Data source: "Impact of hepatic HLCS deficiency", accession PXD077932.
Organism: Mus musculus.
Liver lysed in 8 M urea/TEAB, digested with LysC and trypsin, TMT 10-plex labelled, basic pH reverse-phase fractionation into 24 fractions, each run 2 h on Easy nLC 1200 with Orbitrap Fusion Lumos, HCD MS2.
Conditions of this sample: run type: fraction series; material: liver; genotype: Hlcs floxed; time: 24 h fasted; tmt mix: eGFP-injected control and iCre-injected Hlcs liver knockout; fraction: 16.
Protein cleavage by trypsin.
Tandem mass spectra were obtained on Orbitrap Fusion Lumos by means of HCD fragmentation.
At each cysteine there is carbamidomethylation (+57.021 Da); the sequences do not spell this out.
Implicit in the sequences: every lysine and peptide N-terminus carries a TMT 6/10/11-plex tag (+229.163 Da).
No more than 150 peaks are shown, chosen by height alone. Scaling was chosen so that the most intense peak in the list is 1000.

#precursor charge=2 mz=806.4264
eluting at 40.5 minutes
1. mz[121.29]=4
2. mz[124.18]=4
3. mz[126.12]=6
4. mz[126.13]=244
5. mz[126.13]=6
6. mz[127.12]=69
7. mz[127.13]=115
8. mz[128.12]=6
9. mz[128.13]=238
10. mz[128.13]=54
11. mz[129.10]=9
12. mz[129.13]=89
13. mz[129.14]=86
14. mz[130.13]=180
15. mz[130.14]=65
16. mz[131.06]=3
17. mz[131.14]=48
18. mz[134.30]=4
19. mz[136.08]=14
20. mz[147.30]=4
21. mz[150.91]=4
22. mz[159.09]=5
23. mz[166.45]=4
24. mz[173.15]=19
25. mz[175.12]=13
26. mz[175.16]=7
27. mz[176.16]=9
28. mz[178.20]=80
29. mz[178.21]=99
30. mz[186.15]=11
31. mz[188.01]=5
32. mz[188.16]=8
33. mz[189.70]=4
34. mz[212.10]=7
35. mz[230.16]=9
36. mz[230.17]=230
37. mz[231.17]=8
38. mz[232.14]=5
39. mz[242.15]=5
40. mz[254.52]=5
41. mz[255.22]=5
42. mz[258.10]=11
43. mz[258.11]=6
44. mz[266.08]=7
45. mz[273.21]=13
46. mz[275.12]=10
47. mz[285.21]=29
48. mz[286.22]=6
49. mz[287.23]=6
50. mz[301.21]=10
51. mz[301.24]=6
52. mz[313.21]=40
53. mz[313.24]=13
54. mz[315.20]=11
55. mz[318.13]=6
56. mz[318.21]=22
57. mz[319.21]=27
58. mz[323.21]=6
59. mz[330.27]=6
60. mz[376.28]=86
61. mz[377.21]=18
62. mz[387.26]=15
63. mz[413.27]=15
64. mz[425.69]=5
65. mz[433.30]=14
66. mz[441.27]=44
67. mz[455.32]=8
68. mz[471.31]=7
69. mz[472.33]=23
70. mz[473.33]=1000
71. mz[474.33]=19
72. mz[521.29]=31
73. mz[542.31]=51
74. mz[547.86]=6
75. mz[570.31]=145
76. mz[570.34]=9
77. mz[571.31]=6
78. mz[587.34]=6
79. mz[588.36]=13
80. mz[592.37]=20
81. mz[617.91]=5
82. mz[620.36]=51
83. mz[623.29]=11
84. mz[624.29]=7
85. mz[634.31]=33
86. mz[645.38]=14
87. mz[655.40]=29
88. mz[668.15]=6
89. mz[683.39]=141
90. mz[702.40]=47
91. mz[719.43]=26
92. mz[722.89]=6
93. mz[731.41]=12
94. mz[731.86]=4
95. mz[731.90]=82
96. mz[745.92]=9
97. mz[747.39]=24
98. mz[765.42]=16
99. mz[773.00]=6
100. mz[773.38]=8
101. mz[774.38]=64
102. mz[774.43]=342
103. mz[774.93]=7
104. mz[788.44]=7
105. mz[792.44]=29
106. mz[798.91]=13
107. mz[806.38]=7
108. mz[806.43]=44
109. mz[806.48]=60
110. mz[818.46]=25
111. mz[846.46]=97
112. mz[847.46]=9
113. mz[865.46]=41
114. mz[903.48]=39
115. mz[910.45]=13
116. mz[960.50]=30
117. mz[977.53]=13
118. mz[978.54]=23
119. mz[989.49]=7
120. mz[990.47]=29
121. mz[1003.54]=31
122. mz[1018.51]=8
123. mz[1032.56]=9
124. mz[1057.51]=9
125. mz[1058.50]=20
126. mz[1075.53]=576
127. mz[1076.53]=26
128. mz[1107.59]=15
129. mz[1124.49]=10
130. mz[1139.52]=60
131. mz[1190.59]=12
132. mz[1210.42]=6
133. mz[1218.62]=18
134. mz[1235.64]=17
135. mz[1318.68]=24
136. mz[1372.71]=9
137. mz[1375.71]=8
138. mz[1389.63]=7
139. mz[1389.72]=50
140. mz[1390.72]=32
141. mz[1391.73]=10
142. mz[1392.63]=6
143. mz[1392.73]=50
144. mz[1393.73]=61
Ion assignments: [(126.12, "reporter ion"), (126.13, "reporter ion"), (126.13, "reporter ion"), (127.12, "reporter ion"), (127.13, "reporter ion"), (128.12, "reporter ion"), (128.13, "reporter ion"), (128.13, "reporter ion"), (129.13, "reporter ion"), (129.14, "reporter ion"), (130.13, "reporter ion"), (130.14, "reporter ion"), (131.14, "reporter ion"), (136.08, "imm. Y"), (230.17, "whole tag"), (231.17, "whole tag M+1"), (376.28, "y1"), (377.21, "b1"), (441.27, "b2-CH4SO"), (455.32, "y2-H2O"), (473.33, "y2"), (474.33, "y2 M+1"), (570.31, "b3-CH4SO"), (570.34, "y3-H2O"), (571.31, "b3-CH4SO M+1"), (588.36, "y3"), (634.31, "b3"), (645.38, "y4"), (683.39, "b4-CH4SO"), (702.40, "y5"), (747.39, "b4"), (774.43, "precursor-CH4SO^2+"), (774.93, "precursor-CH4SO^2+ M+1"), (806.43, "precursor^2+"), (846.46, "b5-CH4SO"), (847.46, "b5-CH4SO M+1"), (865.46, "y6"), (903.48, "b6-CH4SO"), (910.45, "b5"), (960.50, "b7-CH4SO"), (978.54, "y7"), (1075.53, "b8-CH4SO"), (1076.53, "b8-CH4SO M+1"), (1107.59, "y8"), (1139.52, "b8"), (1218.62, "y9-NH3"), (1235.64, "y9")]
Sequence: M[Oxidation]QELYGGDPK (0.99)
Molecular formula: C65[13C]8H116N14[15N]2O22S
Calculated monoisotopic mass: 1610.8380 Da
Error: +0.2 ppm
Matched intensity: 73%
Backbone bonds with an ion: 9 of 9
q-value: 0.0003
Organism: Mus musculus
Neutral mass: 1610.838 Da
Order not fixed by the main ion series: none